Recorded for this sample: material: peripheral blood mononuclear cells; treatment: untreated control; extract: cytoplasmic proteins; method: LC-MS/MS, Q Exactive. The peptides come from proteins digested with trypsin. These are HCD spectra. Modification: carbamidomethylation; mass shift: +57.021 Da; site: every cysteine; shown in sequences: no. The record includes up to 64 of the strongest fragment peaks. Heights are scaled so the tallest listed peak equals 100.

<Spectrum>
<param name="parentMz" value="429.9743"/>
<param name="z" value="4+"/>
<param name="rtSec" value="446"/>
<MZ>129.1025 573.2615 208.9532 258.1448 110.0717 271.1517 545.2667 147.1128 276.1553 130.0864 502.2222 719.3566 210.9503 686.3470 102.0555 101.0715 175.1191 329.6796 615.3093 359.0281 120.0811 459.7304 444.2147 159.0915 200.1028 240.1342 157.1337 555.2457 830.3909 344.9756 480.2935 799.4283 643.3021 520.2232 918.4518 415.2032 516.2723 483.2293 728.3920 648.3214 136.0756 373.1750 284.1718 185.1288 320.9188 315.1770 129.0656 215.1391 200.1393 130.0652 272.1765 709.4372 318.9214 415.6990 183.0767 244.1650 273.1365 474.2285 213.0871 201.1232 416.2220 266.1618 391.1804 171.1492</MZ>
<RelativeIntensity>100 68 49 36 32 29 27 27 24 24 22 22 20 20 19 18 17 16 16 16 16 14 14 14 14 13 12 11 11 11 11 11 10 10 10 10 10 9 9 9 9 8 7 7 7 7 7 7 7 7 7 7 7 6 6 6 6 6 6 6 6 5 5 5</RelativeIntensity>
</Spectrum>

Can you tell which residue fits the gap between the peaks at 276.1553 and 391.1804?
Gap of 115.0251 observed, consistent with residue mass 115.0269 for asparagine (N) with deamidation.

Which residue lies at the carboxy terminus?
That is lysine (K).

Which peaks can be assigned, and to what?
y_1: 147.1128
y_2: 276.1553
y_3: 391.1804
y_4: 520.2232
y_5: 648.3214
y_6: 719.3566
y_8: 918.4518
y_8^2: 459.7304
y_9^2: 516.2723
b_3: 315.1770
b_5: 573.2615
b_6: 686.3470
b_7: 799.4283
y_1-18: 129.1025
y_1-17: 130.0864
y_2-18: 258.1448
y_3-18: 373.1750
y_7-17: 830.3909
y_7-18^2: 415.2032
y_7-17^2: 415.6990
a_5: 545.2667
internal SREE: 502.2222
Imm-Q: 101.0715
Imm-E: 102.0555

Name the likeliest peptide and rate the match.
ASREEILAQAKEN(deam)EK (confidence 99%)